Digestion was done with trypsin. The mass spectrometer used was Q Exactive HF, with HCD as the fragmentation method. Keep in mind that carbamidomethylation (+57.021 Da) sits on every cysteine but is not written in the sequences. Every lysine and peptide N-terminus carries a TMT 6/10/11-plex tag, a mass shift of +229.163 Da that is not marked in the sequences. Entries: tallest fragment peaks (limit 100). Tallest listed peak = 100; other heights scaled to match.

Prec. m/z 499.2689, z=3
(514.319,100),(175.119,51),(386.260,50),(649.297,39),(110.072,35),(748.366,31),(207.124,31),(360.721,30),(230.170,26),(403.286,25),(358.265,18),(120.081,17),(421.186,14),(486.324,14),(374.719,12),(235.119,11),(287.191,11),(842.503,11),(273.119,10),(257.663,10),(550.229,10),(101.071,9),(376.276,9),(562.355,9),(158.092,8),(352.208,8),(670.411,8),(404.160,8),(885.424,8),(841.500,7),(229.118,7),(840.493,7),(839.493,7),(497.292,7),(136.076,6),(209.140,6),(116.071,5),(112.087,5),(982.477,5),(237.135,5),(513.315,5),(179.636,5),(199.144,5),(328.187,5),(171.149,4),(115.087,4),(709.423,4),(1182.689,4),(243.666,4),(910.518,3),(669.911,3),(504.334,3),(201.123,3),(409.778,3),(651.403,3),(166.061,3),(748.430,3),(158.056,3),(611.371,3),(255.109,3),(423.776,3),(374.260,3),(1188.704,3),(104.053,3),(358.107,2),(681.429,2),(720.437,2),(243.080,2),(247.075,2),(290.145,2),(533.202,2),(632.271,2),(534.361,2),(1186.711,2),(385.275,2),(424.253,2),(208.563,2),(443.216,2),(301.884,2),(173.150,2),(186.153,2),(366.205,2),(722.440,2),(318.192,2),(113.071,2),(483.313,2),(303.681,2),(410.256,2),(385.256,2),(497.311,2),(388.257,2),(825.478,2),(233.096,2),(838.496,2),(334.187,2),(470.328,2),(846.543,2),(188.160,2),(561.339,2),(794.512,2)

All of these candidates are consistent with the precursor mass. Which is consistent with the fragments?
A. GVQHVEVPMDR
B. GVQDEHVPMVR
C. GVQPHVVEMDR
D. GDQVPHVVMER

C, which is GVQPHVVEMDR.

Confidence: firm
Labelled peaks: 175.119 y1, 290.145 y2, 421.186 y3, 550.229 y4, 649.297 y5, 748.366 y6, 885.424 y7, 443.216 y7 2+, 982.477 y8, 287.191 b1, 386.260 b2, 514.319 b3, 611.371 b4, 748.430 b5, 374.719 b5 2+, 424.253 b6 2+, 158.092 y1-NH3, 273.119 y2-NH3, 404.160 y3-NH3, 533.202 y4-NH3, 632.271 y5-NH3, 497.292 b3-NH3, 366.205 b5-NH3 2+, 358.265 a2, 486.324 a3, 720.437 a5, 171.149 int VV-CO, 199.144 int VV, 201.123 int VE-CO, 207.124 int PH-CO, 209.140 int HV-CO, 229.118 int VE, 235.119 int PH, 237.135 int HV, 247.075 int MD, 328.187 int VVE, 334.187 int PHV, 101.071 imm. Q, 104.053 imm. M, 110.072 imm. H, 112.087 imm. R-NH3, 230.170 whole tag
Apparently also in the isolation window: KSTAFQK/3 at m/z 499.65, with 376.276 y1, 504.334 y2, 651.403 y3, 722.440 y4, 846.543 b4, 910.518 y6